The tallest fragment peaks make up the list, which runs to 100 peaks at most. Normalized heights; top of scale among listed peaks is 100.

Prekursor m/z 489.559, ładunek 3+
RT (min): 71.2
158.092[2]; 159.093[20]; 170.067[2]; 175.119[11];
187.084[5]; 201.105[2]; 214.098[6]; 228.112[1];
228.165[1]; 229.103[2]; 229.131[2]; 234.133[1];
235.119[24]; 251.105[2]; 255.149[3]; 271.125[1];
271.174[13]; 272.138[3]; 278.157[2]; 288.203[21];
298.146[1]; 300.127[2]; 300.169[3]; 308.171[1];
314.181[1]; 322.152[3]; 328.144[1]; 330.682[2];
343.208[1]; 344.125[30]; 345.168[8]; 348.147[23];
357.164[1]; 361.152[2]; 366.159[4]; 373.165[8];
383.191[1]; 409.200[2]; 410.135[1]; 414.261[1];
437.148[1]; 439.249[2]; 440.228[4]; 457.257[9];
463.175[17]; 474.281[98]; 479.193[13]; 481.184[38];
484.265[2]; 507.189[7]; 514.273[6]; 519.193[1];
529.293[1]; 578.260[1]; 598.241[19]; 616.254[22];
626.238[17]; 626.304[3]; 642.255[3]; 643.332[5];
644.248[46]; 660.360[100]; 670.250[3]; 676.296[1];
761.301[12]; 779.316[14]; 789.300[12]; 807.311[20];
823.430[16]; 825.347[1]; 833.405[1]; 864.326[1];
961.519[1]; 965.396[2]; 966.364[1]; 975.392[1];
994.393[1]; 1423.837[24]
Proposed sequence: HPMDYYWWLR (almost certain)
Modifications: none | Intensity explained: 79% | Bond coverage: 8 of 9 | Measured neutral mass: 1465.655 Da | Termini: one end was not made by the enzyme
Marked peaks:
158.09  y1-NH3
159.09  Imm-W
175.12  y1
229.13  y3-NH3++
235.12  b2
271.17  y2-NH3
288.20  y2
300.17  internal WL
330.68  y4++
344.13  internal PMD
345.17  internal WW-CO
348.15  b3-H2O
366.16  b3
373.17  internal WW
410.14  internal MDY
457.26  y3-NH3
463.18  b4-H2O
474.28  y3
481.18  b4
507.19  internal PMDY
616.25  a5
626.24  b5-H2O
643.33  y4-NH3
644.25  b5
660.36  y4
670.25  internal PMDYY
779.32  a6
789.30  b6-H2O
807.31  b6
823.43  y5

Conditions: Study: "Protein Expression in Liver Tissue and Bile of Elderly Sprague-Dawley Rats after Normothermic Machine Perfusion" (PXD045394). Sample from Rattus norvegicus. Conditions of this sample: strain: Sprague-Dawley; material: liver tissue. Digestion of the proteins employed trypsin. Instrument = impact II.